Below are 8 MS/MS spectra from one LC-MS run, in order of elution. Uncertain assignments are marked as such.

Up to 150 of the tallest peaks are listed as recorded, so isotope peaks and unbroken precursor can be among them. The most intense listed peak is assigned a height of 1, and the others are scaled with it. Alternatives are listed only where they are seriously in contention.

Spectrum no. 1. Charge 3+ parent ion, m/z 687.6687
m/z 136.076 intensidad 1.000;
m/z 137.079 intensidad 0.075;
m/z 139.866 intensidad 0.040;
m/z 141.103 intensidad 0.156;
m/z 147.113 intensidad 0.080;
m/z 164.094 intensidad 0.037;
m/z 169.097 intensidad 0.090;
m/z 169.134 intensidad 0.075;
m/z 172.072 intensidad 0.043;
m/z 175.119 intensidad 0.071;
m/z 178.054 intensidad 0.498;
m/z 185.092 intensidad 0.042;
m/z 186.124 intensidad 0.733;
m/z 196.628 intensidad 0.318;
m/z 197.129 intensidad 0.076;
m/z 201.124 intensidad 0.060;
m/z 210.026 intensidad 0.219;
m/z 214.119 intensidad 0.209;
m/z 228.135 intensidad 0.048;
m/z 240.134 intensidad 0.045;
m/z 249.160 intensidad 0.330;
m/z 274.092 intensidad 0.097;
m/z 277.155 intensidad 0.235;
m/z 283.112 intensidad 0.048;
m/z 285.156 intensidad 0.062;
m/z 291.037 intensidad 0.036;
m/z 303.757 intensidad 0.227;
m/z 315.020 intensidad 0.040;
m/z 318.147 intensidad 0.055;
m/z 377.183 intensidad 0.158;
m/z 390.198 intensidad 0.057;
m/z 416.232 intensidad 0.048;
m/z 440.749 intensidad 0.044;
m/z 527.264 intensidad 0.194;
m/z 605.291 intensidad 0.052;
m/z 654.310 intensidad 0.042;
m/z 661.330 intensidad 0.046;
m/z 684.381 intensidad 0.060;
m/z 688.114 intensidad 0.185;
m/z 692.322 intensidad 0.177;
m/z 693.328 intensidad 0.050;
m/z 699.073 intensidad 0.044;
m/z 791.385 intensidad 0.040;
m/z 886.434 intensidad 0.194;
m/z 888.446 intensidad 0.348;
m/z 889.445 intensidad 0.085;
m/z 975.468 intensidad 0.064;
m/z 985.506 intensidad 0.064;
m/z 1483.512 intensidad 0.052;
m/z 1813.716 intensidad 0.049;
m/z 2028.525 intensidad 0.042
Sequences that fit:
1. NVYINGIM[+15.9949]YSPVSNTNEK as its M+2 isotope - 0.99
Molecular formula: C89H139N23O31S | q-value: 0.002 | Protein's organism: Equus caballus
Ion assignments: 136.076 is immonium Y, 137.079 is immonium Y iso1, 147.113 is y1, 169.134 is int. PV-CO, 172.072 is int. NG, 185.092 is int. SP, 186.124 is a2, 197.129 is int. PV, 214.119 is b2, 228.135 is int. IN, 249.160 is int. YI-CO, 277.155 is int. YI, 285.156 is int. ING, 318.147 is int. GIM[+15.9949], 377.183 is b3, 390.198 is y3, 605.291 is y5, 661.330 is b6, 692.322 is y6, 693.328 is y6 iso1, 791.385 is y7, 888.446 is y8, 889.445 is y8 iso1, 975.468 is y9

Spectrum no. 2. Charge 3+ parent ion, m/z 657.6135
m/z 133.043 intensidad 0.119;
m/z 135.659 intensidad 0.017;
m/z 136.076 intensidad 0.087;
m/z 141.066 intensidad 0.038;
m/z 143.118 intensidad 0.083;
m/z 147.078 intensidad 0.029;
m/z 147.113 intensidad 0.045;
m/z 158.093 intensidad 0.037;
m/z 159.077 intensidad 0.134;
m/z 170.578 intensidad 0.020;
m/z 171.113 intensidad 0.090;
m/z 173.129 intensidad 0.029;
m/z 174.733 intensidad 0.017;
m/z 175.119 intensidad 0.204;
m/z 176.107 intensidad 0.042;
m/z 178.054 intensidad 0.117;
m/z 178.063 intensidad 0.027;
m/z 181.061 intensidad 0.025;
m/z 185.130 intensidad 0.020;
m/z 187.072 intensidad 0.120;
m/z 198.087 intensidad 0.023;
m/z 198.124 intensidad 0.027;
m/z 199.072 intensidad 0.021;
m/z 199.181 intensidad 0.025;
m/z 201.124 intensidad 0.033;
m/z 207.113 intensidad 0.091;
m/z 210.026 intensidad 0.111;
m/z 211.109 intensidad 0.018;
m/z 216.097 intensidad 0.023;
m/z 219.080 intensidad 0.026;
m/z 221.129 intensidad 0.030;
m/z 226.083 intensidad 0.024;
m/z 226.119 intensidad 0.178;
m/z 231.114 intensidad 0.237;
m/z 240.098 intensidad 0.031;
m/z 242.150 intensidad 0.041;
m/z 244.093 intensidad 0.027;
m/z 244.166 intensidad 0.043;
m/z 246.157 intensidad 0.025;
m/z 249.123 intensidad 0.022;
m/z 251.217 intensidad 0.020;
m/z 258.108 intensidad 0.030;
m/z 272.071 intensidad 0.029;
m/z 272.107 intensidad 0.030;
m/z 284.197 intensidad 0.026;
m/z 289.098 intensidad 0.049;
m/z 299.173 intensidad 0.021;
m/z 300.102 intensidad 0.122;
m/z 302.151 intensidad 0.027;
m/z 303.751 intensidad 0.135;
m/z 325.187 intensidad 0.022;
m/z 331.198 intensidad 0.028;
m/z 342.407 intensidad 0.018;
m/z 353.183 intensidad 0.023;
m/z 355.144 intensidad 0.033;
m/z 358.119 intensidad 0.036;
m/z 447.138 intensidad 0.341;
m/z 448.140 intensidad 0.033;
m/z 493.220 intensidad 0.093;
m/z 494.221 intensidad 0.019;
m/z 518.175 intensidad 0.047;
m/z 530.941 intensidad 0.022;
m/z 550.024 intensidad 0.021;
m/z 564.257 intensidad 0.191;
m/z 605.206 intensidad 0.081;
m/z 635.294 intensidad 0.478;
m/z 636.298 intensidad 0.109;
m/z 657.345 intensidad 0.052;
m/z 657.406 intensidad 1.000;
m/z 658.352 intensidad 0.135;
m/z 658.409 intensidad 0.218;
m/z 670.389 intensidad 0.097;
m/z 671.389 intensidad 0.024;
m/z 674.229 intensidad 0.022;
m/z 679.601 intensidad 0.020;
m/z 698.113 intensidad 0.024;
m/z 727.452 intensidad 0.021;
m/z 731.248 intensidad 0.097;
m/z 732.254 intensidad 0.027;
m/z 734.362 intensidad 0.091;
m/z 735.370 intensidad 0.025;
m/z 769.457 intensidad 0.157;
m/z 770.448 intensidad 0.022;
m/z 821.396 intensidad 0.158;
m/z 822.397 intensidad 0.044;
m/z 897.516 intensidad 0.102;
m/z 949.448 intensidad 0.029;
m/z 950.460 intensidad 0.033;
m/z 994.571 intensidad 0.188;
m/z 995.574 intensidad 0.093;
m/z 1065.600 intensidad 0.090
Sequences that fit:
1. C[+39.9949]GVM[+15.9949]ASSGLC[+57.0215]QSVAASC[+57.0215]AR - 0.70
Ion assignments: 133.043 is immonium C(cam), 158.093 is y1-NH3, 175.119 is y1, 242.150 is int. VAA, 246.157 is y2, 272.107 is a3, 300.102 is b3, 447.138 is b4, 448.140 is b4 iso1, 493.220 is y4, 494.221 is y4 iso1, 518.175 is b5, 564.257 is y5, 605.206 is b6, 635.294 is y6, 636.298 is y6 iso1, 674.229 is b7-H2O, 731.248 is b8-H2O, 732.254 is b8-H2O iso1, 734.362 is y7, 735.370 is y7 iso1, 821.396 is y8, 822.397 is y8 iso1, 949.448 is y9, 950.460 is y9 iso1

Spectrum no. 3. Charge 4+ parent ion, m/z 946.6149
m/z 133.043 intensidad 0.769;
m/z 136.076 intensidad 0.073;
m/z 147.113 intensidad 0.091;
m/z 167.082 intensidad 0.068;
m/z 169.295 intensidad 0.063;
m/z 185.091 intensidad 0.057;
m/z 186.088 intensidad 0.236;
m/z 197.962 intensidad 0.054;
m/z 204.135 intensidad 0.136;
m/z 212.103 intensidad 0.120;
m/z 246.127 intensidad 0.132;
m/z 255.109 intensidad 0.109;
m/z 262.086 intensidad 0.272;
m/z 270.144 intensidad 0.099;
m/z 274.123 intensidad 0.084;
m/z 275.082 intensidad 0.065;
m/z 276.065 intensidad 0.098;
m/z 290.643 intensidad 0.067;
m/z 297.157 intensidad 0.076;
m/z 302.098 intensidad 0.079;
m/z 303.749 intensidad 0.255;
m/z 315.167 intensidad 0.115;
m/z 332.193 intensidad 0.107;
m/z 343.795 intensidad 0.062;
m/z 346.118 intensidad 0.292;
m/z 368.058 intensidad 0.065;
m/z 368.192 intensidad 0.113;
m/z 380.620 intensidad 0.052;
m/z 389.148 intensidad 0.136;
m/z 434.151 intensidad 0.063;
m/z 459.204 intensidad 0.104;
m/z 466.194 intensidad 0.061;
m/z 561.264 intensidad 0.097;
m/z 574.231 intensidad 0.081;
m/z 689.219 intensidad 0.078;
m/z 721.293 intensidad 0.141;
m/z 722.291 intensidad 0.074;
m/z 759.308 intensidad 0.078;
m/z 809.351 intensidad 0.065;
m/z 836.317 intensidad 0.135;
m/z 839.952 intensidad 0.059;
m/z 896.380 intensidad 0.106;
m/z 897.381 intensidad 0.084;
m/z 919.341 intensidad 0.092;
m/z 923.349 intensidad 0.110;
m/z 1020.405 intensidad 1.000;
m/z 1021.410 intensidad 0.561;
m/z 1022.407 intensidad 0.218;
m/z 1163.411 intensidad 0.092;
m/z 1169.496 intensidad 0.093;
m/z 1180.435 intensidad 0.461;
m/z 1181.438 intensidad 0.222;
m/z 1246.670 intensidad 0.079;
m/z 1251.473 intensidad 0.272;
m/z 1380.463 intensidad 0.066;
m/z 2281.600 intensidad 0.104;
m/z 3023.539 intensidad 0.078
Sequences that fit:
1. GQC[+57.0215]LDGQC[+57.0215]LC[+57.0215]DEGFTGEDC[+57.0215]SQLAC[+57.0215]PSDC[+57.0215]NDQGK as its M+2 isotope - 0.98
Molecular formula: C145H225N45O62S6 | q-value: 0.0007 | Protein's organism: Equus caballus
Ion assignments: 133.043 is immonium C(cam), 147.113 is y1, 167.082 is int. PS-H2O, 185.091 is int. PS, 186.088 is b2, 204.135 is y2, 246.127 is int. C[+57.0215]L-CO, 274.123 is int. C[+57.0215]L, 275.082 is int. C[+57.0215]N, 276.065 is int. C[+57.0215]D, 302.098 is int. DEG, 315.167 is y3-NH3, 332.193 is y3, 346.118 is b3, 389.148 is int. C[+57.0215]LD, 434.151 is int. C[+57.0215]LC[+57.0215], 459.204 is b4, 561.264 is y5, 574.231 is b5, 689.219 is int. PSDC[+57.0215]ND, 721.293 is y6, 722.291 is y6 iso1, 759.308 is b7, 836.317 is y7, 919.341 is b8, 923.349 is y8, 1020.405 is y9, 1021.410 is y9 iso1, 1022.407 is y9 iso2, 1163.411 is y10-NH3, 1180.435 is y10, 1181.438 is y10 iso1, 1251.473 is y11

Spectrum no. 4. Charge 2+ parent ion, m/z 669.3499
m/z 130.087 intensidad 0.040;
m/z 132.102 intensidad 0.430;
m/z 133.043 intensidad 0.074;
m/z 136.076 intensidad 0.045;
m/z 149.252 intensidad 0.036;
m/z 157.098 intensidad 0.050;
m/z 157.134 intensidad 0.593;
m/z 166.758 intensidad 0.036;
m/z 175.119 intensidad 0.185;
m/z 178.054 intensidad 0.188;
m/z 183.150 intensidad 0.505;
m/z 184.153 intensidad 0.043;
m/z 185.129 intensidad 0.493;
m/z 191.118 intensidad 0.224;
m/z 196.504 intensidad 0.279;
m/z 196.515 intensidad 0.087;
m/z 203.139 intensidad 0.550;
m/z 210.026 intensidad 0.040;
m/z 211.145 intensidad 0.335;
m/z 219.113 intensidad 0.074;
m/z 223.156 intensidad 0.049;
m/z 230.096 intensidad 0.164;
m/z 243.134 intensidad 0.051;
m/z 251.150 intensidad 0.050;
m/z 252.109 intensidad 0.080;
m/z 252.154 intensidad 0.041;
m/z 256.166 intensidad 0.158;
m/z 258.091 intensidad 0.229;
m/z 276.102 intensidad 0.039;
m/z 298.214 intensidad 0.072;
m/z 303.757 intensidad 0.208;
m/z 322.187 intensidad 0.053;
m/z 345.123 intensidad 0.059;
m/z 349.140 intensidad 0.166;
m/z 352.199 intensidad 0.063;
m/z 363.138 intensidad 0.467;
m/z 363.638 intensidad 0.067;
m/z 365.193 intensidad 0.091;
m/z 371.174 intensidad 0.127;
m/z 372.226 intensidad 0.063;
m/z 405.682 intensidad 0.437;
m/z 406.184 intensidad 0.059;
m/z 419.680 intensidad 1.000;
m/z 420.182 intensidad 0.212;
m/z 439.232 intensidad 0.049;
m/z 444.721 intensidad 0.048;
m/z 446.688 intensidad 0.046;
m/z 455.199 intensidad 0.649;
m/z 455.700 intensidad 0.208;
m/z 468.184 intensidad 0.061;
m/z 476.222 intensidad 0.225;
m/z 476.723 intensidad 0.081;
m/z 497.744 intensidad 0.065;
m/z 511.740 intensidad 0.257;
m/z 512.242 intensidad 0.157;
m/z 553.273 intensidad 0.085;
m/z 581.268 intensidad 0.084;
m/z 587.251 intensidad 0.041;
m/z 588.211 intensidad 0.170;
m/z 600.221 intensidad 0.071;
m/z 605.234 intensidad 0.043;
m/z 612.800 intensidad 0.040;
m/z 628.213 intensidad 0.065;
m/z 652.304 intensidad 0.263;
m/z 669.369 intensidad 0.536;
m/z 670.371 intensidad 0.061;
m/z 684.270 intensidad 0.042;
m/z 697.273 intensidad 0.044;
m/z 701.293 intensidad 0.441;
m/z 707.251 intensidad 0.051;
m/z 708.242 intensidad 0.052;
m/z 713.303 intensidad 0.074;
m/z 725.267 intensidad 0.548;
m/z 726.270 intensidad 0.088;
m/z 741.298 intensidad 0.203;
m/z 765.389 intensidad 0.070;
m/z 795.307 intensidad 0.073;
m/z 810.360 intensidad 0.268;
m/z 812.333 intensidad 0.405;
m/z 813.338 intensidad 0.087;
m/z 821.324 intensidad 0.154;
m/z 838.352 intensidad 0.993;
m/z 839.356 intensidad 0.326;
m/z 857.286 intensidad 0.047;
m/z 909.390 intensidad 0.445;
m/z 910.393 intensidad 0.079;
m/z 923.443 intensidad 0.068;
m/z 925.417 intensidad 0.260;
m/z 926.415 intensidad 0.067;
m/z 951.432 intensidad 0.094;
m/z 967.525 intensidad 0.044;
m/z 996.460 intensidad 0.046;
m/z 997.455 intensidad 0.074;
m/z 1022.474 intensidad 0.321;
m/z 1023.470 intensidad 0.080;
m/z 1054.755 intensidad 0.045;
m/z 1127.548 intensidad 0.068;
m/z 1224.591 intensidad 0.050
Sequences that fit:
1. LPC[+57.0215]SENHLALAL - 0.98
Molecular formula: C58H96N16O18S | Precursor mass error: +3.2 ppm | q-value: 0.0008 | Protein's organism: Equus caballus | Specificity: one end was not made by the enzyme
Ion assignments: 132.102 is y1, 133.043 is immonium C(cam), 183.150 is a2, 184.153 is a2 iso1, 185.129 is y2-H2O, 203.139 is y2, 211.145 is b2, 256.166 is int. ALA, 298.214 is y3-H2O, 322.187 is int. HLA, 345.123 is int. PC[+57.0215]S, 365.193 is int. NHL, 371.174 is b3, 419.680 is b7++, 420.182 is b7++ iso1, 468.184 is int. SENH, 476.222 is b8++, 476.723 is b8++ iso1, 511.740 is b9++, 512.242 is b9++ iso1, 587.251 is b5, 588.211 is int. PC[+57.0215]SEN, 684.270 is b6-NH3, 701.293 is b6, 725.267 is int. PC[+57.0215]SENH, 726.270 is int. PC[+57.0215]SENH iso1, 810.360 is a7, 821.324 is b7-NH3, 838.352 is b7, 839.356 is b7 iso1, 923.443 is a8, 951.432 is b8, 967.525 is y9, 1022.474 is b9, 1023.470 is b9 iso1, 1127.548 is y10

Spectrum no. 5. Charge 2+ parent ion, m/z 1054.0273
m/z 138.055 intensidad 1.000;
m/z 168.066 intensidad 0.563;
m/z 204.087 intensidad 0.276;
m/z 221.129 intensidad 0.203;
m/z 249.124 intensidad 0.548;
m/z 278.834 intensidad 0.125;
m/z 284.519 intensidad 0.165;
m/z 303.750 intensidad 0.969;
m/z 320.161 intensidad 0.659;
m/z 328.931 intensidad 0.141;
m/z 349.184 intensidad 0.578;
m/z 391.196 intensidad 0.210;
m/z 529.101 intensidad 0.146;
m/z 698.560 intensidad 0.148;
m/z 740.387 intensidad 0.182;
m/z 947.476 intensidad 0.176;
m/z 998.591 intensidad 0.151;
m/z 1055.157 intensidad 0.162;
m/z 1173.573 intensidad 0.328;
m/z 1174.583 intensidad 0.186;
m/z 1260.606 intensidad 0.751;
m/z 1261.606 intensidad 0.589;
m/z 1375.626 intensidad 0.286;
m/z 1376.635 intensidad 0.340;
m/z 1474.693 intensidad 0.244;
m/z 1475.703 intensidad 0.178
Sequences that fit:
1. TFALAGAVDSPELGELADSSR as its M+1 isotope - 0.90
Molecular formula: C90H144N24O34 | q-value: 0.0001 | Protein's organism: Equus caballus
Ion assignments: 221.129 is a2, 249.124 is b2, 320.161 is b3, 349.184 is y3, 947.476 is y9, 1173.573 is y11, 1174.583 is y11 iso1, 1260.606 is y12, 1261.606 is y12 iso1, 1375.626 is y13, 1376.635 is y13 iso1, 1474.693 is y14, 1475.703 is y14 iso1

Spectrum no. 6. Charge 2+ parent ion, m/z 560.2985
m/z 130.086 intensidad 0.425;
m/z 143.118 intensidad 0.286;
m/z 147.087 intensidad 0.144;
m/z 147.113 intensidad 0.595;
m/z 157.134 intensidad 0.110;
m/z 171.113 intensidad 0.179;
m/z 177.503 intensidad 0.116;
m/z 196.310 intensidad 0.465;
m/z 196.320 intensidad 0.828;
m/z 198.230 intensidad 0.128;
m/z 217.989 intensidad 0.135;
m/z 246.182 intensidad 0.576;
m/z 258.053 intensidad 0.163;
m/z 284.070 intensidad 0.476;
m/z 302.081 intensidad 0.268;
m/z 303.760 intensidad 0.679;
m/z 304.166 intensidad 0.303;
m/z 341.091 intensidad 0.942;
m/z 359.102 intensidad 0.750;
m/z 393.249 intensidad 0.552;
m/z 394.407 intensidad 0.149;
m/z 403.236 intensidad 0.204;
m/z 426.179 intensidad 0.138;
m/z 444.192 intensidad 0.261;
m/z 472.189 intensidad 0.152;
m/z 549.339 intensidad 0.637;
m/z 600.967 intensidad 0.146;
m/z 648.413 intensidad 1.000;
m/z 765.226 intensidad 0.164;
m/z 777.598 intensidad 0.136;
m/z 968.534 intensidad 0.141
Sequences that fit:
1. C[+39.9949]GTGIVGVFVK - 0.70
Ion assignments: 130.086 is y1-NH3, 143.118 is int. GI-CO, 147.113 is y1, 171.113 is int. GI, 246.182 is y2, 284.070 is b3-H2O, 302.081 is b3, 304.166 is int. GVF, 341.091 is b4-H2O, 359.102 is b4, 393.249 is y3, 403.236 is int. VGVF, 444.192 is a5, 472.189 is b5, 549.339 is y5, 648.413 is y6

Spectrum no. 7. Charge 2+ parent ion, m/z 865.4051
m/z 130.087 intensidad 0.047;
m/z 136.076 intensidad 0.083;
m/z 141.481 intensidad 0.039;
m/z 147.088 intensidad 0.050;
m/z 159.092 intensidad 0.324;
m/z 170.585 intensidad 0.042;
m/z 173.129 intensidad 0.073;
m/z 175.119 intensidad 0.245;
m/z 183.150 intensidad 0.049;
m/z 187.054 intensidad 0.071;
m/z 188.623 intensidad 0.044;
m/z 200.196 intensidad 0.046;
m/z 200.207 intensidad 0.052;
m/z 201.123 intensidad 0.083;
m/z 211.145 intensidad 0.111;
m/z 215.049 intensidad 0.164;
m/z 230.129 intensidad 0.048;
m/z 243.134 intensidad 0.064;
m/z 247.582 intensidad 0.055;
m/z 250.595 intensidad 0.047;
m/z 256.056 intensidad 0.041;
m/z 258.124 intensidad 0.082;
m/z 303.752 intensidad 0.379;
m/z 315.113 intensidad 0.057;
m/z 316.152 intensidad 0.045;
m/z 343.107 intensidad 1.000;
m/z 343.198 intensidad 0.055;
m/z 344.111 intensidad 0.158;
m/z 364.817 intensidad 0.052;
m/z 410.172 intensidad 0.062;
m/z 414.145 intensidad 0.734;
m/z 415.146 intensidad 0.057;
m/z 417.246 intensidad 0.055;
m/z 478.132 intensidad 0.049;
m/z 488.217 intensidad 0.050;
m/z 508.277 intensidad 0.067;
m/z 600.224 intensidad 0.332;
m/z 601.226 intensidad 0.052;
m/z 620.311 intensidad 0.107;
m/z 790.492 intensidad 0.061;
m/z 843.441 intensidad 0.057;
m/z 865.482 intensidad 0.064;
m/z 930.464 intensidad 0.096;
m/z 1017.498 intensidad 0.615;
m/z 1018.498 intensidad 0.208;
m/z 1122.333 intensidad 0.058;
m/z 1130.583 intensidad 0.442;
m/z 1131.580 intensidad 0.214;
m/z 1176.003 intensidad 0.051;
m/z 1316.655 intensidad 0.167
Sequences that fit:
1. C[+39.9949]AQAWLSNQAAELER - 0.75
Ion assignments: 159.092 is immonium W, 173.129 is int. LS-CO, 175.119 is y1, 187.054 is a2, 201.123 is int. LS, 215.049 is b2, 230.129 is int. AW-CO, 243.134 is int. EL, 258.124 is int. AW, 315.113 is a3, 343.107 is b3, 344.111 is b3 iso1, 414.145 is b4, 415.146 is b4 iso1, 417.246 is y3, 600.224 is b5, 601.226 is b5 iso1, 930.464 is y8, 1017.498 is y9, 1018.498 is y9 iso1, 1130.583 is y10, 1131.580 is y10 iso1, 1316.655 is y11

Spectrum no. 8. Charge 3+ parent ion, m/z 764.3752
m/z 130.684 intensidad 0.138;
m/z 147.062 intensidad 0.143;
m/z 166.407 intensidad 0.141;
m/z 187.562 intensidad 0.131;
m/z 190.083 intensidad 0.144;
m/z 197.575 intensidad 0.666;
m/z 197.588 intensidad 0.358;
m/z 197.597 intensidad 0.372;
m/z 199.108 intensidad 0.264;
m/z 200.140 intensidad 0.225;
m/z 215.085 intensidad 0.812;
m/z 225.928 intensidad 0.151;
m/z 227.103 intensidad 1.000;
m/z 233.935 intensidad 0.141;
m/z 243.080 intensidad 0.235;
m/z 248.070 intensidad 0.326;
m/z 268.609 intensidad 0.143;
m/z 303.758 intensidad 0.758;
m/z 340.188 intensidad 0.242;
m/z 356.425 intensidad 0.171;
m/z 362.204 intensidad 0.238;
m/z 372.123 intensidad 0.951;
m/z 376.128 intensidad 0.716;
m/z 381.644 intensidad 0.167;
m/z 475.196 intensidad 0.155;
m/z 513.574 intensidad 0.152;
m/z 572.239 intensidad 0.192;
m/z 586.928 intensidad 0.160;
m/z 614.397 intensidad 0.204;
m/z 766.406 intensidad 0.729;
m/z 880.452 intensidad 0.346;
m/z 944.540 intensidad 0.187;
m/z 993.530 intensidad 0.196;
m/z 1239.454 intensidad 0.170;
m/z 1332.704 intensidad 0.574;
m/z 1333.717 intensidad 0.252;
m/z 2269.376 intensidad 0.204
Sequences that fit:
1. C[+39.9949]VEISC[+57.0215]QVPEILNGYAISQK - 0.40
Ion assignments: 215.085 is a2, 243.080 is b2, 340.188 is int. PEI, 362.204 is y3, 372.123 is b3, 376.128 is int. SC[+57.0215]Q, 475.196 is int. SC[+57.0215]QV, 572.239 is b5, 766.406 is y7, 880.452 is y8, 993.530 is y9, 1332.704 is y12, 1333.717 is y12 iso1

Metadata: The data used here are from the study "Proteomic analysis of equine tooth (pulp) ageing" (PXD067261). This sample is of Equus caballus origin. Sample details: material: dental pulp of cheek tooth; extract: guanidine hydrochloride extract. Proteins were subjected to digestion with trypsin. The peptides were measured on Q Exactive HF.